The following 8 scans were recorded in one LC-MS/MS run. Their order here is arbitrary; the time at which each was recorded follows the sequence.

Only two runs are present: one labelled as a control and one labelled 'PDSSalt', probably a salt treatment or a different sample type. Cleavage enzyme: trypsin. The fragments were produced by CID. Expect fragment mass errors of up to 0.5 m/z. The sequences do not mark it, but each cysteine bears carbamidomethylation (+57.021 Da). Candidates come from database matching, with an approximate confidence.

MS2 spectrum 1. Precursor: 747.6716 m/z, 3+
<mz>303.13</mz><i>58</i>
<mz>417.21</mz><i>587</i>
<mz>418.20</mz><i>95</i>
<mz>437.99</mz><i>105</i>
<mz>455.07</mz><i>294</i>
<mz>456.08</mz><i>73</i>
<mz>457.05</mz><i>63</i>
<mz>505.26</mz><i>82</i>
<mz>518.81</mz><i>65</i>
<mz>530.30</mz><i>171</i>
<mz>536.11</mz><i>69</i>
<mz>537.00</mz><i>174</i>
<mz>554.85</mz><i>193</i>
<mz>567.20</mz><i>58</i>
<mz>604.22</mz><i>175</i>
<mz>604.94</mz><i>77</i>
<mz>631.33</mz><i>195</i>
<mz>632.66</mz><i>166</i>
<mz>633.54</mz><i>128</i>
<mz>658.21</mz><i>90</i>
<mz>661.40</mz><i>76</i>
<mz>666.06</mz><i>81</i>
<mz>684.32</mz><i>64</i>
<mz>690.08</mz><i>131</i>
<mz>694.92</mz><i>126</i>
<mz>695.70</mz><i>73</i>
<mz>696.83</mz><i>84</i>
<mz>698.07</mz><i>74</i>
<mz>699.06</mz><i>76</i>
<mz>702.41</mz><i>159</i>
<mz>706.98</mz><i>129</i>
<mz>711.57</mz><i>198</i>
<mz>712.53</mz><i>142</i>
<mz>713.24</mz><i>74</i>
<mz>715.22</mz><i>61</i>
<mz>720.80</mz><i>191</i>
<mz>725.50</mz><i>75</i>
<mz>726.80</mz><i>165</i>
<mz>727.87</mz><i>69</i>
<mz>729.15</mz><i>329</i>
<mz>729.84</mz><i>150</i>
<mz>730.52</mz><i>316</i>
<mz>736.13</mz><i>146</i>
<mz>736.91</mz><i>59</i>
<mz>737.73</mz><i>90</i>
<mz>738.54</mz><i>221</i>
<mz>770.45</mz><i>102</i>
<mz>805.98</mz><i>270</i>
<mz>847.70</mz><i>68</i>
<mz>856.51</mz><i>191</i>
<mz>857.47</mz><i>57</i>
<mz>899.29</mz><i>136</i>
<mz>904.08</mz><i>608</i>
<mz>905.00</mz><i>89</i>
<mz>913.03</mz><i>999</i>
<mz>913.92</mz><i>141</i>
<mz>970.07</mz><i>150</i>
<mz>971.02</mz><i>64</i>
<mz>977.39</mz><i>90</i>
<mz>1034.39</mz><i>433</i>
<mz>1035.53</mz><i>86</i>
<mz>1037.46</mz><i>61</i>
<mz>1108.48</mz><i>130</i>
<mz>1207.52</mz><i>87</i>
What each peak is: y2 303.13 | y3 417.21 | y4 530.30 | y5 631.33 | y6 702.41 | y8 977.39 | y10^2 567.20 | b8 1037.46 | b9 1108.48 | b9^2 554.85 | b10 1207.52 | b10^2 604.22 | b11^2 632.66 | b13^2 770.45 | b14^2 805.98 | b15^2 856.51 | b16^2 913.03 | b17^2 970.07 | b16-H2O^2 904.08 | y9 or b18^2 1034.39 | y3 iso1 418.20
Possible identities:
1. VRECDDVYAVGDCATINQR | high
tR = 41.8 min

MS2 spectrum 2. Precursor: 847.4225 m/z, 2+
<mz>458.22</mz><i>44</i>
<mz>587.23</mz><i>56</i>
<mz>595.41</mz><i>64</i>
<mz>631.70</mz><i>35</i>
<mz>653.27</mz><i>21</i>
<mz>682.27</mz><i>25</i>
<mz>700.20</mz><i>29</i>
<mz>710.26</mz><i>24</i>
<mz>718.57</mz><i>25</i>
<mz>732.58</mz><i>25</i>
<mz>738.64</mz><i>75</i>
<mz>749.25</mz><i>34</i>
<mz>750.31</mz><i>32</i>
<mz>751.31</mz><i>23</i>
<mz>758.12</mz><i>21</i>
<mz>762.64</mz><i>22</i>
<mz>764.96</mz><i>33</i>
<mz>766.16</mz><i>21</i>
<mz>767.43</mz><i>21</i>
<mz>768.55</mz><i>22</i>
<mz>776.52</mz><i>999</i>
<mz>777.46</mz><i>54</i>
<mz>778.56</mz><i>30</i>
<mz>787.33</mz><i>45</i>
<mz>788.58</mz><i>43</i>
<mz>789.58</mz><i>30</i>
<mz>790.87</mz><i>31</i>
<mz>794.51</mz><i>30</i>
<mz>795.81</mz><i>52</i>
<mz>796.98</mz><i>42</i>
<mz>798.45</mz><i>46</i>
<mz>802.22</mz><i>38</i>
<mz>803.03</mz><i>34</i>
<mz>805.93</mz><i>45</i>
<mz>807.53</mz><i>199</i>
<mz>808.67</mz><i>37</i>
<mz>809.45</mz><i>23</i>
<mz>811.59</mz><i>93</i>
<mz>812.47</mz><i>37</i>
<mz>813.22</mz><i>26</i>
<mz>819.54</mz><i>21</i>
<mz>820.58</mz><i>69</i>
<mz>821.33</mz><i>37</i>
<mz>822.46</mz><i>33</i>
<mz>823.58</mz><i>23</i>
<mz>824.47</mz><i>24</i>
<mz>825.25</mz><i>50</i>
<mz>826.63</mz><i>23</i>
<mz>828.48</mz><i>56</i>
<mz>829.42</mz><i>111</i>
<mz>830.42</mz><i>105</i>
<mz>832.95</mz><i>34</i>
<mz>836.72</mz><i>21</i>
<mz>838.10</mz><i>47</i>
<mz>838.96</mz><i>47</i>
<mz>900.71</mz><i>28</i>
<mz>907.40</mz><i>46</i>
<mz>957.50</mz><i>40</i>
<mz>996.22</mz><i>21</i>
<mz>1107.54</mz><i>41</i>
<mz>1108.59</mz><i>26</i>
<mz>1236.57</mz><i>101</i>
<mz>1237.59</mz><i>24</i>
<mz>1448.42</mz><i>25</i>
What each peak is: y4 458.22 | y5 587.23 | y7 787.33 | y9 957.50 | y15^2 776.52 | y16^2 811.59 | b10 907.40 | b12 1107.54 | b13 1236.57 | y6-H2O 682.27 | b12 iso1 1108.59 | b13 iso1 1237.59
Possible identities:
1. AAPPAEAEGLSLEPDAR | high
tR = 49.0 min

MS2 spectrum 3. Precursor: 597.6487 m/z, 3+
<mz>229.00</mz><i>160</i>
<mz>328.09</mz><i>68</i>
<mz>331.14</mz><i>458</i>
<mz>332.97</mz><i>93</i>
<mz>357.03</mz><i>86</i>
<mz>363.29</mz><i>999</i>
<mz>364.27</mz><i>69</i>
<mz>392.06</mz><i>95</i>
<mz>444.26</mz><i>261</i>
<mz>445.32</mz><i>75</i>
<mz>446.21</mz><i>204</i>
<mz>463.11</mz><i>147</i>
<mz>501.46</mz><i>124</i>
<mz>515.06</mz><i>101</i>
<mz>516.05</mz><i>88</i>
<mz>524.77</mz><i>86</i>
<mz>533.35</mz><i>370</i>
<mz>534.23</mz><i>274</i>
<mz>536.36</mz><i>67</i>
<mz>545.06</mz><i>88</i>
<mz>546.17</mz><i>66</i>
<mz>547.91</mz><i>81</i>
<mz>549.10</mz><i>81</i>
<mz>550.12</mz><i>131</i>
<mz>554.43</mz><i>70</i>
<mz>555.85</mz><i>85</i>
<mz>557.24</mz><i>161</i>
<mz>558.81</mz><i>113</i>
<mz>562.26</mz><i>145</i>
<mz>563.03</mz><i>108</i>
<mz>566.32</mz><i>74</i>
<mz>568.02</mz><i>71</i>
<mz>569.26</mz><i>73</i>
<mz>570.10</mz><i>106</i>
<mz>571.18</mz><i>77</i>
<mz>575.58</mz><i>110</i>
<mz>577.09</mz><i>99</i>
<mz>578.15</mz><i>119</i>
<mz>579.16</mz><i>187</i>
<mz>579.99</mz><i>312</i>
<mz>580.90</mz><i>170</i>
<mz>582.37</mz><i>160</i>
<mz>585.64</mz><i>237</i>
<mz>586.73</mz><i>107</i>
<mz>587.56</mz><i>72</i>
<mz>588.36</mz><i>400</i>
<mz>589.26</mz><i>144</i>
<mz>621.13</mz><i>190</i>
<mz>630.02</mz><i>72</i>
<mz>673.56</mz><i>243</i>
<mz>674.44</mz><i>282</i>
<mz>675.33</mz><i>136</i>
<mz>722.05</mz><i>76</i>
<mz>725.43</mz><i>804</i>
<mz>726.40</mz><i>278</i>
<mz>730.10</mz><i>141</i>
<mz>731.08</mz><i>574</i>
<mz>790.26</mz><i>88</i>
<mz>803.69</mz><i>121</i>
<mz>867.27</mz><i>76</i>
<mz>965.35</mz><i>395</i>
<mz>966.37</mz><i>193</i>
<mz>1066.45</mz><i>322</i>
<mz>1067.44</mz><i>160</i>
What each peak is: y3 331.14 | y4 444.26 | y5 557.24 | y7 725.43 | y7^2 363.29 | y9^2 501.46 | y10^2 558.81 | y12^2 630.02 | y13^2 673.56 | y14^2 730.10 | y15^2 803.69 | b4 446.21 | b5 533.35 | b8 790.26 | b10 1066.45 | b11^2 582.37 | b13^2 674.44 | b14^2 731.08 | b10-H2O^2 524.77 | b14-H2O^2 722.05 | y4 iso1 445.32 | y7 iso1 726.40 | b10 iso1 1067.44
Possible identities:
1. ANFLSAADFEPALIPSK | high
tR = 76.6 min

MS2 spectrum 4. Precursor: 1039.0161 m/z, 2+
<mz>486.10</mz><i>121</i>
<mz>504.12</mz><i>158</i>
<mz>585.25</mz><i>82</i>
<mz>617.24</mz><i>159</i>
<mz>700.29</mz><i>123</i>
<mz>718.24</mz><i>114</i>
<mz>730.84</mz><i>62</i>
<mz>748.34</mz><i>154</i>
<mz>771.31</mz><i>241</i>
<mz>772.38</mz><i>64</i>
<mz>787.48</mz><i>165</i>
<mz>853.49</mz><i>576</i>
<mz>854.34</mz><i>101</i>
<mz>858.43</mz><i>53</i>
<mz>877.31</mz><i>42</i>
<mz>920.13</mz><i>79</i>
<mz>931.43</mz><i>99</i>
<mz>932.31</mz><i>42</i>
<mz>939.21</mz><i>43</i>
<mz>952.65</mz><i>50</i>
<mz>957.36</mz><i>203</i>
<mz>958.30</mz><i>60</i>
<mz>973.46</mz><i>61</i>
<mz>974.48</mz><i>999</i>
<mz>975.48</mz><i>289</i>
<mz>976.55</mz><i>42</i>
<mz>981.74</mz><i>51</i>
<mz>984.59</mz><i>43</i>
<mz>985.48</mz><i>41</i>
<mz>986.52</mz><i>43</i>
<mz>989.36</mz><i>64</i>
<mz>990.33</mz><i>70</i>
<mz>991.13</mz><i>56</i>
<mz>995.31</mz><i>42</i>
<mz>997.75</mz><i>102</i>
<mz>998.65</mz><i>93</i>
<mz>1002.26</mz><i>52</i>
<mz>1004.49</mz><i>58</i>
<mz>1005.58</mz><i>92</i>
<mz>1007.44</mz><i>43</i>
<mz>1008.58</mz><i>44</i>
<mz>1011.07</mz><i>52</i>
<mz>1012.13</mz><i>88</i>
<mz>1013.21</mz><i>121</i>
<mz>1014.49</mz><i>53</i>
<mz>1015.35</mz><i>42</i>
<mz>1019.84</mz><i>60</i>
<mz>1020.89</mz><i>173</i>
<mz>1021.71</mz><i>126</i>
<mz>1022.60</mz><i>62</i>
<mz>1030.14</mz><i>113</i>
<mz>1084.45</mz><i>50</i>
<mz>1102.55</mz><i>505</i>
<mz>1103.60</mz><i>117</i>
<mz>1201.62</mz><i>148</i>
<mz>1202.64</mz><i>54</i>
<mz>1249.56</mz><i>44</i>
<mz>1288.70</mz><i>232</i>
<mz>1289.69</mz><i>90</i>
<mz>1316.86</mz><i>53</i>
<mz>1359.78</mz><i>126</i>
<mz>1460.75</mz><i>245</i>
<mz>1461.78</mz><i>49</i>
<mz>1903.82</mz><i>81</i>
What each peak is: y5 585.25 | y6 748.34 | y7 877.31 | y8 974.48 | y9 1102.55 | y10 1201.62 | y11 1288.70 | y12 1359.78 | y13 1460.75 | y13^2 730.84 | y14^2 787.48 | y17 1903.82 | y17^2 952.65 | b4 504.12 | b5 617.24 | b6 718.24 | b4-H2O 486.10 | b6-H2O 700.29 | b7-H2O 771.31 | b8-H2O 858.43 | b9-H2O or y8-NH3 957.36 | p-H2O^2 1030.14 | y10 iso1 1202.64 | y11 iso1 1289.69 | y13 iso1 1461.78
Possible identities:
1. (ac)-MNTDITASVKPEYPVVDR | high
tR = 63.4 min

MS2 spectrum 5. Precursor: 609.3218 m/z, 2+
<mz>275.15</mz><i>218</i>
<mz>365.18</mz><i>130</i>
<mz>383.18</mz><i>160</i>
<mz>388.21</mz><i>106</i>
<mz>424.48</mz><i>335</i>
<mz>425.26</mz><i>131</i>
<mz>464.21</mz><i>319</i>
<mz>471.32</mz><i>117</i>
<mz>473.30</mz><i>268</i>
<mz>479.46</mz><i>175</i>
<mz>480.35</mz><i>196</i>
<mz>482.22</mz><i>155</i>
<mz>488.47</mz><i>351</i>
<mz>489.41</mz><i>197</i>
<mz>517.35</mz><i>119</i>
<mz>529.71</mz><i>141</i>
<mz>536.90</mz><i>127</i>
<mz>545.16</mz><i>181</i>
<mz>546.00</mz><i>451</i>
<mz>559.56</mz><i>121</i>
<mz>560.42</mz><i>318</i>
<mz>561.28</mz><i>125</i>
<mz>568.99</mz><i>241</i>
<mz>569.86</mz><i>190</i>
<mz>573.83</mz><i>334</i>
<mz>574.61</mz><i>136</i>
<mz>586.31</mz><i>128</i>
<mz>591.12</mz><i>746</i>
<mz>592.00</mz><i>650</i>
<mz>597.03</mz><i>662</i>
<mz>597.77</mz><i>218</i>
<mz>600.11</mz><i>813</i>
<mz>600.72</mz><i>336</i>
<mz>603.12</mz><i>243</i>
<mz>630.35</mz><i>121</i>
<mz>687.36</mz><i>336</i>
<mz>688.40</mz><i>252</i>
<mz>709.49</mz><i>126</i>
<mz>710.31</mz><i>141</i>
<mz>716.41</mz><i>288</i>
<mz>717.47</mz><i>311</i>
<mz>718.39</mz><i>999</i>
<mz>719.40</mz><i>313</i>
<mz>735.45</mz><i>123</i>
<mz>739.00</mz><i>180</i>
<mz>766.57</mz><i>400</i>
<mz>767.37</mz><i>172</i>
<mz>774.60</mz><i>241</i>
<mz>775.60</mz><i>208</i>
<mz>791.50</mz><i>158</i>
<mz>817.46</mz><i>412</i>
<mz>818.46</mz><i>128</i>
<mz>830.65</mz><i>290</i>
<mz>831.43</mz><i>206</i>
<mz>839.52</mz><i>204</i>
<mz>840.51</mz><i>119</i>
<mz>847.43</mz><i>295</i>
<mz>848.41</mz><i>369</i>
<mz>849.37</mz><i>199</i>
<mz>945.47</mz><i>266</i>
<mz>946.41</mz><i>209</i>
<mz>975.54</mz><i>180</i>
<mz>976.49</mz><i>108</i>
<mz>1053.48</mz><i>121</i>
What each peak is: y3 388.21 | y6 718.39 | y7 817.46 | y9 975.54 | y9^2 488.47 | b7 716.41 | y5-NH3 586.31 | b4-H2O 383.18 | b5-H2O 482.22 | b10-H2O 1053.48 | p-H2O^2 600.11 | y6 iso1 719.40 | y7 iso1 818.46 | y9 iso1 976.49
Possible identities:
1. ELGTVDTNQLK | high
tR = 37.0 min

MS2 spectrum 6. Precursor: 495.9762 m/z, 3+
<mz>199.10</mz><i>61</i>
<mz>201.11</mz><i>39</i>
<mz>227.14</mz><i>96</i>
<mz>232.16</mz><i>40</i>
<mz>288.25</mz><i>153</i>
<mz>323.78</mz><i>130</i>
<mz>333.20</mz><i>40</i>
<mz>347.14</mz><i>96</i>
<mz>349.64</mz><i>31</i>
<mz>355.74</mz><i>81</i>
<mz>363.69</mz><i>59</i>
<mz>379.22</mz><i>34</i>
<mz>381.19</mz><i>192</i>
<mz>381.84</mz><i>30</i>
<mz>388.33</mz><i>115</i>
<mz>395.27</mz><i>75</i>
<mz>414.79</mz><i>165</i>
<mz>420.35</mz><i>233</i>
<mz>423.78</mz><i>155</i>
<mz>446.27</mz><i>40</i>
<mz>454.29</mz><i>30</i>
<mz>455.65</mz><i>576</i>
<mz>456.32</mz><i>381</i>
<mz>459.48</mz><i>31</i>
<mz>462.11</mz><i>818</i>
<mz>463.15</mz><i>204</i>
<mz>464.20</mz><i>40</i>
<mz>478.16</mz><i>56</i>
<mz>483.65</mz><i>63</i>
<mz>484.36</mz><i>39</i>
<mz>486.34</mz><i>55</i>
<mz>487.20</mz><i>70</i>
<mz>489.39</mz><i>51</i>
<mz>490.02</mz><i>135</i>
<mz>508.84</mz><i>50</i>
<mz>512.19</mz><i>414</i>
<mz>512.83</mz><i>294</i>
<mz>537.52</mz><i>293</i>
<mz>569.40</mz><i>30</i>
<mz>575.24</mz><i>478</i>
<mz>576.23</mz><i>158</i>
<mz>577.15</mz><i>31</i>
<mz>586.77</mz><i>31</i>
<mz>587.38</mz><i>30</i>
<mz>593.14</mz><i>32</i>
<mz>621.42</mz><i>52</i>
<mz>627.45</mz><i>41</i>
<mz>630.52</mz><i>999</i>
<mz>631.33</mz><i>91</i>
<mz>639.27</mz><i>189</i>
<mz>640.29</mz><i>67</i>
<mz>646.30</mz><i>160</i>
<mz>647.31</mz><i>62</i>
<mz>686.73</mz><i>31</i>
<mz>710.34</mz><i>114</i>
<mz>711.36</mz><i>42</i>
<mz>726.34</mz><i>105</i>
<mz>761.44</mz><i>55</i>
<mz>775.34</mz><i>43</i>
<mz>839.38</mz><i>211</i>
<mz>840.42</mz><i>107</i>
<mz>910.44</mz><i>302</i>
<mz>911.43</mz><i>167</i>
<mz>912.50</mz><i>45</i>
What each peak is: y2 232.16 | y3 333.20 | y4 446.27 | y8^2 459.48 | y9^2 508.84 | y10^2 537.52 | y11^2 586.77 | y12^2 630.52 | b2 227.14 | b6 569.40 | a2 199.10 | p-H2O^3 490.02
Possible identities:
1. LLSVGVKPVFLTGR | high
tR = 57.2 min

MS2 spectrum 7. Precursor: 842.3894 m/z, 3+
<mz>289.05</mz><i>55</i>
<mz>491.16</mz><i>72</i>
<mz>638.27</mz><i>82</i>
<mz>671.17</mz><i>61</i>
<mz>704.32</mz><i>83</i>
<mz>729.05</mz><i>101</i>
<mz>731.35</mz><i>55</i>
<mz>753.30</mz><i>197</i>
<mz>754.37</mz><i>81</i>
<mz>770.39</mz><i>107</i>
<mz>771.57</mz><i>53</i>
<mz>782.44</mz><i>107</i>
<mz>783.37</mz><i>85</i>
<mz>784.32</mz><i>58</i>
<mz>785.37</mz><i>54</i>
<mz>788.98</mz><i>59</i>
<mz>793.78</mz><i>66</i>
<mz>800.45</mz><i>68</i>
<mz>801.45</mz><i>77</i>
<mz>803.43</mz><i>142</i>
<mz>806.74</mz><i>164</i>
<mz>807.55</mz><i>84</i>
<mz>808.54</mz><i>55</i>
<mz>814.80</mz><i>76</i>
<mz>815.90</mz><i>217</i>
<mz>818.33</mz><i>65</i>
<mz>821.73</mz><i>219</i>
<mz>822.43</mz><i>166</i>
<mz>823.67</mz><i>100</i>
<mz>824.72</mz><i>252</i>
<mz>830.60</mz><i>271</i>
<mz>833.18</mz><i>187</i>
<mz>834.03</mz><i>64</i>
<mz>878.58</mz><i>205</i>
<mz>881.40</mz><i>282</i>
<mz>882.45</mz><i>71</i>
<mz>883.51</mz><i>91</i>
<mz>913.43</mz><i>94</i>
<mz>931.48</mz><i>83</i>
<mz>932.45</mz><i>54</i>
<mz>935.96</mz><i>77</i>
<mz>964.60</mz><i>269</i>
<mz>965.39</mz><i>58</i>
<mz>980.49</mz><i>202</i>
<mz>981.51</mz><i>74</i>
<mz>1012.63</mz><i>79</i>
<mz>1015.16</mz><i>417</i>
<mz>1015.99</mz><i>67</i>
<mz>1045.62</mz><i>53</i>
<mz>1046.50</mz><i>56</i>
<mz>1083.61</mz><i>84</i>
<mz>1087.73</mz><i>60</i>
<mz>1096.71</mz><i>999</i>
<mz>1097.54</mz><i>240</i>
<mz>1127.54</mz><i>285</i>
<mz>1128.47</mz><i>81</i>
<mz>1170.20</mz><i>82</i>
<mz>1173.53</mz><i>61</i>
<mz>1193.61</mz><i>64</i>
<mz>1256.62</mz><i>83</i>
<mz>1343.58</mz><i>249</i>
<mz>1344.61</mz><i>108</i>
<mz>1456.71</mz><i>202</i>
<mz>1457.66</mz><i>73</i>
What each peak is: y10 1173.53 | y14^2 821.73 | y15^2 878.58 | y16^2 935.96 | y17^2 964.60 | y18^2 1015.16 | y19^2 1096.71 | y20^2 1170.20 | b6 770.39 | b7 883.51 | y19-H2O^2 1087.73 | b6 iso1 771.57
Possible identities:
1. WFYTGDIGQFHPDGCVEIIDR | high
tR = 72.9 min

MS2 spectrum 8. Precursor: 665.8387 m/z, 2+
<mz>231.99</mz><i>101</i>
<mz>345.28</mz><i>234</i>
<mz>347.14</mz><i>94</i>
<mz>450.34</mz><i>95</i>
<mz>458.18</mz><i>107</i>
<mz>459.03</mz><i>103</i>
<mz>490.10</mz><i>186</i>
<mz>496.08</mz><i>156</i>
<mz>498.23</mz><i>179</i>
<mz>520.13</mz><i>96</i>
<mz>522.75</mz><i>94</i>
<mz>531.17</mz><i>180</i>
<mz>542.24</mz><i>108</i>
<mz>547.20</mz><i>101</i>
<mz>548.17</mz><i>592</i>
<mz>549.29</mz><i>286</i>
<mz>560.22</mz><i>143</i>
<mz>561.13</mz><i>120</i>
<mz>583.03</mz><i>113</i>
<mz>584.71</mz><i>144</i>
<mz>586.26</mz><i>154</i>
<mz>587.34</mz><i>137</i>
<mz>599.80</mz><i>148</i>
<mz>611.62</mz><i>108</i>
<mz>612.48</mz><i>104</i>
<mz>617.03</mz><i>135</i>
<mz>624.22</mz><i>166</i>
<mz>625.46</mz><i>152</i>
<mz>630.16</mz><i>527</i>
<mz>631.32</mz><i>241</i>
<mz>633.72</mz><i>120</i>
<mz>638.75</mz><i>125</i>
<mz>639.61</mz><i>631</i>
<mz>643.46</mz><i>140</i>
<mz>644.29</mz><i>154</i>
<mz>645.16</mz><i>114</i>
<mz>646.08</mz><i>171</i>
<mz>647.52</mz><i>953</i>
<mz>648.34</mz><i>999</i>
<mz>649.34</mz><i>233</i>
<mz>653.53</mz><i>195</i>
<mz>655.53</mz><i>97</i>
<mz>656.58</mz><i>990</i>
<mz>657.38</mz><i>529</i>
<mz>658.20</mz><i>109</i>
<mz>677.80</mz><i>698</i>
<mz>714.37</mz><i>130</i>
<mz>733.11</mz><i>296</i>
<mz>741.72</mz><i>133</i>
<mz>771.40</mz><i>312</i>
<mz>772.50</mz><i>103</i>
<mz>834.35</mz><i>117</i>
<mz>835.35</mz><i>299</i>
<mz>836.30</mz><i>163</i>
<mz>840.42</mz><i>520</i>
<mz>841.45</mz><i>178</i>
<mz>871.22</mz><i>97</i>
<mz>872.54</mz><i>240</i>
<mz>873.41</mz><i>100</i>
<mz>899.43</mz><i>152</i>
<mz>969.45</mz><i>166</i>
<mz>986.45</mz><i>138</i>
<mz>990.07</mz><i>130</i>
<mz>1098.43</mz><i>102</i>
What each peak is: y3 345.28 | y4 458.18 | y5 586.26 | y6 714.37 | y7 771.40 | y8 872.54 | b6 560.22 | b10 986.45 | b6-H2O 542.24 | b10-NH3 969.45 | p-H2O^2 656.58 | y7 iso1 772.50
Possible identities:
1. GADNTTGQQLGLR | high
tR = 32.2 min